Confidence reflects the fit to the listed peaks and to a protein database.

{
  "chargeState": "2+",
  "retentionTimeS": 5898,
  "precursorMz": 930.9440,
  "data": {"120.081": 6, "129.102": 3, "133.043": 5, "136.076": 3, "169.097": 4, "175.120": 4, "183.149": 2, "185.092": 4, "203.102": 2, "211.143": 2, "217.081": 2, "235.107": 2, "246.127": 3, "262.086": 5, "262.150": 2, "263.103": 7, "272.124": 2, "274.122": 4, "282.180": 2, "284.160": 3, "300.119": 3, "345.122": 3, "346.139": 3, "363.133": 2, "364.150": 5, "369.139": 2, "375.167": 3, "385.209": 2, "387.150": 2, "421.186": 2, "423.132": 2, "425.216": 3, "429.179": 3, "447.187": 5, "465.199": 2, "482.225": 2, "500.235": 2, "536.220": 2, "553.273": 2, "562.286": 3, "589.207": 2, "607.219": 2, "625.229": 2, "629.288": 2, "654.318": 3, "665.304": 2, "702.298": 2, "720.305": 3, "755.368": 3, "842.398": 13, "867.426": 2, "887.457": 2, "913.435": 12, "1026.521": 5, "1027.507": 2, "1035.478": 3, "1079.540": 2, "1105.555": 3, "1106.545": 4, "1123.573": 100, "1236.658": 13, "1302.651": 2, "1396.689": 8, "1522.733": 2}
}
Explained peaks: y1 = 175.12 | y2 = 262.15 | y3 = 425.22 | y4 = 553.27 | y5 = 654.32 | y6 = 755.37 | y7 = 842.40 | y8 = 913.44 | y9 = 1026.52 | y10 = 1123.57 | y10 2+ = 562.29 | y11 = 1236.66 | y12 = 1396.69 | b2 = 263.10 | b3 = 364.15 | b4 = 465.20 | b5 = 625.23 | y10-H2O = 1105.56 | y10-NH3 = 1106.55 | b3-H2O = 346.14 | b4-H2O = 447.19 | b5-H2O = 607.22 | b6-H2O = 720.31 | a2 = 235.11 | LP-CO internal = 183.15 | TT-H2O internal = 185.09 | TT internal = 203.10 | LP internal = 211.14 | DT internal = 217.08 | C[Carbamidomethyl]L-CO internal = 246.13 | TC[Carbamidomethyl] internal = 262.09 | C[Carbamidomethyl]L internal = 274.12 | PLA internal = 282.18 | TTC[Carbamidomethyl]-H2O internal = 345.12 | TTC[Carbamidomethyl] internal = 363.13 | TC[Carbamidomethyl]L internal = 375.17 | F immonium = 120.08 | C(cam) immonium = 133.04 | Y immonium = 136.08
Putative peptide: FDTTC[Carbamidomethyl]LPLASTTQYSR
Estimated probability: 99%
PTMs: carbamidomethylation on C5; Calculated mass: 1859.8724 Da; Precursor error: +0.6 ppm; Bond coverage: 14 of 15; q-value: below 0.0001; Measured neutral mass: 1859.873 Da; Residues the ladder does not order: F1-D2

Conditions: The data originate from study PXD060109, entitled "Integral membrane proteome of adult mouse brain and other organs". The analysed material came from Mus musculus. Conditions of this sample: genotype: wild type; material: skeletal muscle; extract: integral membrane fraction (carbonate-extracted); time: adult. The peptides result from digestion with trypsin.